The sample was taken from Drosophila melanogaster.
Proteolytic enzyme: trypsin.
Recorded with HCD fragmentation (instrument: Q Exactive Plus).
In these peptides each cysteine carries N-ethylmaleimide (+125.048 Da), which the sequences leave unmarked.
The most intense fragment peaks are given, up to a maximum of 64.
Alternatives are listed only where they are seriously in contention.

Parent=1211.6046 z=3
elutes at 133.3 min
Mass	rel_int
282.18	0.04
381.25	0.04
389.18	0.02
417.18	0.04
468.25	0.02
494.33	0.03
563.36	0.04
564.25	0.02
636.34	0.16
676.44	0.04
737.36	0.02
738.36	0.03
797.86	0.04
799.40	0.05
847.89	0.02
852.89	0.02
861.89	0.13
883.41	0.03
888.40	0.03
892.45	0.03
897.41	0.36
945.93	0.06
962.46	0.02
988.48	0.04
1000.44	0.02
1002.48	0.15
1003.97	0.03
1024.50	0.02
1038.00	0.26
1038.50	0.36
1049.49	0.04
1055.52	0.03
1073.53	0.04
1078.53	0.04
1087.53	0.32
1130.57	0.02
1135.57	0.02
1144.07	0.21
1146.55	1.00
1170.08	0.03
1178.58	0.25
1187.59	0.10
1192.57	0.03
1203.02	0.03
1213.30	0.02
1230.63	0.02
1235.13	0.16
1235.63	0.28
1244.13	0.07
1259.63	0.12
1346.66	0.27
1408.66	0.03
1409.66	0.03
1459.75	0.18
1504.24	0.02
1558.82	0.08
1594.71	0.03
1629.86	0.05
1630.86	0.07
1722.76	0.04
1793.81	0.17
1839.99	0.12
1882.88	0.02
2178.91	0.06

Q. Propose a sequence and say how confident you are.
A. AELELAHQYHTDGEQAPIAVLSIPSYYPASAYK [99%]

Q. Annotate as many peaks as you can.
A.
| m/z | ion |
|---|---|
| 282.18 | int(API) |
| 381.25 | int(PIAV) |
| 468.25 | y4 |
| 494.33 | int(PIAVL) |
| 636.34 | y6 |
| 797.86 | b14(2+) |
| 799.40 | y7 |
| 852.89 | b15-H2O(2+) |
| 861.89 | b15(2+) |
| 888.40 | b16-H2O(2+) |
| 892.45 | b8 |
| 897.41 | b16(2+) |
| 945.93 | b17(2+) |
| 962.46 | y8 |
| 1002.48 | b18(2+) |
| 1038.00 | b19(2+) |
| 1038.50 | b9-NH3 |
| 1049.49 | y9 |
| 1055.52 | b9 |
| 1078.53 | b20-H2O(2+) |
| 1087.53 | b20(2+) |
| 1135.57 | b21-NH3(2+) |
| 1144.07 | b21(2+) |
| 1146.55 | y10 |
| 1178.58 | b22-H2O(2+) |
| 1187.59 | b22(2+) |
| 1192.57 | b10 |
| 1235.13 | b23-H2O(2+) |
| 1235.63 | b23-NH3(2+) |
| 1244.13 | b23(2+) |
| 1259.63 | y11 |
| 1346.66 | y12 |
| 1408.66 | b12 |
| 1409.66 | b12 M+1 |
| 1459.75 | y13 |
| 1558.82 | y14 |
| 1594.71 | b14 |
| 1629.86 | y15 |
| 1630.86 | y15 M+1 |
| 1722.76 | b15 |
| 1793.81 | b16 |
| 1839.99 | y17 |

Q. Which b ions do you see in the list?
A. b8, b9, b10, b12, b14, b15, b16, b17, b18, b19, b20, b21, b22 and b23.

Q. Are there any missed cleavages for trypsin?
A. No, none.

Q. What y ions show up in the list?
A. y4, y6, y7, y8, y9, y10, y11, y12, y13, y14, y15 and y17.

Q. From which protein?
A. LD21269p (Dmel\CG7182, Q9VSI1), residues 137 to 169.